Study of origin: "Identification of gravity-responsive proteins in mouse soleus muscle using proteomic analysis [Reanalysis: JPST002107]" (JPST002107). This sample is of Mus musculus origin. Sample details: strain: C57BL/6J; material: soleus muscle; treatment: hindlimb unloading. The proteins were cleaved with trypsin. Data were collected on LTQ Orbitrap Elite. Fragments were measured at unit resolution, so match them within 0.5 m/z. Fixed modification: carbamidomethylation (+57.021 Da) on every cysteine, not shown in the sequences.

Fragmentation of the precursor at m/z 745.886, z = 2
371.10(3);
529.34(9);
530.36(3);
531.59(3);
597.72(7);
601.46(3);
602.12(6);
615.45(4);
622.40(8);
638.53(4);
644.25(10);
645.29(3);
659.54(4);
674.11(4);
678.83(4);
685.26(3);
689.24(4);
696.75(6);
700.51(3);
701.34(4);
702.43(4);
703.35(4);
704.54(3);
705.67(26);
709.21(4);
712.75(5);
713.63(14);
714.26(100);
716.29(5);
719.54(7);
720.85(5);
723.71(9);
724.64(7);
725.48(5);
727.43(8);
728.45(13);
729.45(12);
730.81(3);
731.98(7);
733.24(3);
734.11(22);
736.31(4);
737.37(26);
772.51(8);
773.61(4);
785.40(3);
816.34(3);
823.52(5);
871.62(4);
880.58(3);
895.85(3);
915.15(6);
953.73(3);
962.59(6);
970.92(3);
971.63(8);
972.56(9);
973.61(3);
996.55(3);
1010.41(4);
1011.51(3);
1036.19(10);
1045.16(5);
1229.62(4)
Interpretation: NM[Oxidation]EQTVKDLQLR
Estimated probability: 99%
Alternatives: nothing close
Mods: oxidation on M2
Elemental formula: C61H107N19O22S
Calculated mass: 1489.7559 Da
Backbone bonds with an ion: 6 of 11
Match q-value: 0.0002
Source protein: Myosin-2 (Myh2, G3UW82)
Organism: Mus musculus
Observed mass: 1489.757 Da
Order not fixed by the main ion series: N1-M2, E3-Q4, L9-R12
Ions assigned: 644.25 y(5); 972.56 y(8); 529.34 y(4); 772.51 y(6); 962.59 b(8); 701.34 b(6)-H2O; 871.62 y(7); 773.61 y(6) M+1; 1229.62 y(10); 973.61 y(8) M+1; 645.29 y(5) M+1; 530.36 y(4) M+1